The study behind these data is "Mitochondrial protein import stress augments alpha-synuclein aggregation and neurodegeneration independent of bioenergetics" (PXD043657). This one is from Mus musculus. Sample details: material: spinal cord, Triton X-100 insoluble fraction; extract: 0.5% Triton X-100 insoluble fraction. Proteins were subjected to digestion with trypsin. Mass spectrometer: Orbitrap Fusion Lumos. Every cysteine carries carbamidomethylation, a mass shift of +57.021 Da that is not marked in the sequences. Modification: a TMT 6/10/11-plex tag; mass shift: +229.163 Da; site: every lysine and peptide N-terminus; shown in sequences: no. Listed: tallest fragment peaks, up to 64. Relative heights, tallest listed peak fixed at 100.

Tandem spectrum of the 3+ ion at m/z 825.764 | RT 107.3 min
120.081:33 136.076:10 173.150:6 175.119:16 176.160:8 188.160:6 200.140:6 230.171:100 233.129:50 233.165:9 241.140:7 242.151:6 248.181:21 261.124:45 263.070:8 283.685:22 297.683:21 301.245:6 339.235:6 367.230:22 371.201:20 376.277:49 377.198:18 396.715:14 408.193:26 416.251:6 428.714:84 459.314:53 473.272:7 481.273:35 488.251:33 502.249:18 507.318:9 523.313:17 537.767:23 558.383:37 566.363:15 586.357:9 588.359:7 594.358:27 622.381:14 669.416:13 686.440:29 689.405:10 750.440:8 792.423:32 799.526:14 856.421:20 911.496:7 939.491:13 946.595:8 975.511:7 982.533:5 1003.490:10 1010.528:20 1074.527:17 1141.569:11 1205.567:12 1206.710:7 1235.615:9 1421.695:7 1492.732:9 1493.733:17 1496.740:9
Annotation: 120.081 imm(F); 136.076 imm(Y); 230.171 whole tag; 241.140 b2(2+); 297.683 b3(2+); 339.235 a1; 367.230 b1; 371.201 b4(2+); 376.277 y1; 408.193 internal PYF; 428.714 b5(2+); 459.314 y2-CH4SO; 481.273 b2; 502.249 b6(2+); 523.313 y2; 537.767 b7(2+); 558.383 y3-CH4SO; 566.363 a3; 594.358 b3; 622.381 y3; 686.440 y4-CH4SO; 750.440 y4; 792.423 b5-CH4SO; 799.526 y5-CH4SO; 856.421 b5; 939.491 b6-CH4SO; 946.595 y6-CH4SO; 1003.490 b6; 1010.528 b7-CH4SO; 1074.527 b7; 1141.569 b8-CH4SO; 1205.567 b8; 1206.710 y8-CH4SO
Best match: HNIM(ox)DFAMPYFIQVM(ox)K (confident, 99%)
Mods: oxidation on M4 and oxidation on M15; Elemental formula: C108[13C]8H177N23[15N]2O28S3; Calculated monoisotopic mass: 2474.2566 Da; Intensity explained: 67%; Cleavages seen: 12 of 15; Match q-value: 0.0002; Neutral mass: 2474.270 Da; Stretches of unproven order: P9-I12